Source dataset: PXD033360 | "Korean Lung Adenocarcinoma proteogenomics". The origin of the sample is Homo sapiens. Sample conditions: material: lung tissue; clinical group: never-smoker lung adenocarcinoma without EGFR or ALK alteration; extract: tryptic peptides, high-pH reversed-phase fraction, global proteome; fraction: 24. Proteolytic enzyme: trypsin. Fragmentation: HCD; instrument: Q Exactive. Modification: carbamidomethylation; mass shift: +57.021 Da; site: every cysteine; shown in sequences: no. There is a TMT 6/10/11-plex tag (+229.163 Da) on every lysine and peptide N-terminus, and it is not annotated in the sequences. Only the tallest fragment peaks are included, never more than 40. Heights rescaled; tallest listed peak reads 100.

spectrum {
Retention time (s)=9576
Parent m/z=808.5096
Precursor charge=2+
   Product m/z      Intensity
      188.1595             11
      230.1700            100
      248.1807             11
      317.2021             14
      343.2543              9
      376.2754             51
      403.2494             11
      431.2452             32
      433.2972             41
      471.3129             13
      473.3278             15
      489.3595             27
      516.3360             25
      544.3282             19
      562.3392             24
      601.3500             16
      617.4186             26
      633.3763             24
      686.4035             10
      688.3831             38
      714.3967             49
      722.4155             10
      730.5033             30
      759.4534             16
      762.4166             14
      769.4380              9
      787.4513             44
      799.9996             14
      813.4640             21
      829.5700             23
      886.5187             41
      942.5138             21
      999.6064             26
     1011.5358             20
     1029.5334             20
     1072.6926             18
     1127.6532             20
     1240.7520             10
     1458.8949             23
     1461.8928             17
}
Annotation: y1 +K 376.2754, y2 +L 489.3595, y3 +Q 617.4186, y4 +L 730.5033, y5 +V 829.5700, y8 +GSV 1072.6926, b1 +S 317.2021, b2 +N 431.2452, b3 +L 544.3282, b4 +G 601.3500, b5 +S 688.3831, b6 +V 787.4513, b7 +V 886.5187, b8 +L 999.6064, b9 +Q 1127.6532, b10 +L 1240.7520, b6-H2O 769.4380, a2 403.2494, a3 516.3360, a6 759.4534, precursor-NH3++ 799.9996, cleaved tag 230.1700
Assignment: SNLGSVVLQLK - very strong, 99%
Monoisotopic mass: 1615.0074 Da; Precursor error: -1.7 ppm; Explained intensity: 63%; Source protein: ATP-dependent RNA helicase DHX15 (DHX15, O43143); Residues: 505-515; Protein's organism: Homo sapiens; Observed mass: 1615.005 Da; Stretches of unproven order: none